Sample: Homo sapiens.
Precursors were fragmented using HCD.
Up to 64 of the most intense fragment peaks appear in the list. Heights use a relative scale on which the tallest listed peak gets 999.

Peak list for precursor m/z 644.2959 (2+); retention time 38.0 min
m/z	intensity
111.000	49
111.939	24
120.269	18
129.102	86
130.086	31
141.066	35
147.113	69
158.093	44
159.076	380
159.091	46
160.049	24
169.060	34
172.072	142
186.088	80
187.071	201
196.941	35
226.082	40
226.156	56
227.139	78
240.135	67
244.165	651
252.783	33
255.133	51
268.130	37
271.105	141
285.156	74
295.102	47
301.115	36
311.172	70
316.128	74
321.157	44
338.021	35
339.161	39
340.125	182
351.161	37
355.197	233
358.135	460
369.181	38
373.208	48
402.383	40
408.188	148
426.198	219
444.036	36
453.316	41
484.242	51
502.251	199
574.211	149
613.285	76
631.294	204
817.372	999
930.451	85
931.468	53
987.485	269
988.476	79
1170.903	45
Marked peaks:
147.11	y1 +K
244.17	y2 +P
373.21	y3 +E
502.25	y4 +E
631.29	y5 +E
817.37	y6 +W
930.45	y7 +I
987.49	y8 +G
187.07	b2 +N(+0.98)A
301.12	b3 +N
358.14	b4 +G
129.10	y1-H2O
130.09	y1-NH3
226.16	y2-H2O
227.14	y2-NH3
355.20	y3-H2O
484.24	y4-H2O
613.29	y5-H2O
169.06	b2-H2O
340.13	b4-H2O
159.08	a2
158.09	internal AN-CO
172.07	internal NG
186.09	internal AN
285.16	internal NGI
316.13	internal WE
574.21	internal WEEE
159.09	immonium W
Top hit: N(+0.98)ANGIWEEEPK
Confidence: moderate
Alternatives: NAN(+0.98)GIWEEEPK - very weak
Protein match: DNA-directed RNA polymerase I subunit RPA43 (POLR1F, Q3B726)
Protein positions: 266-276
Taxon: Homo sapiens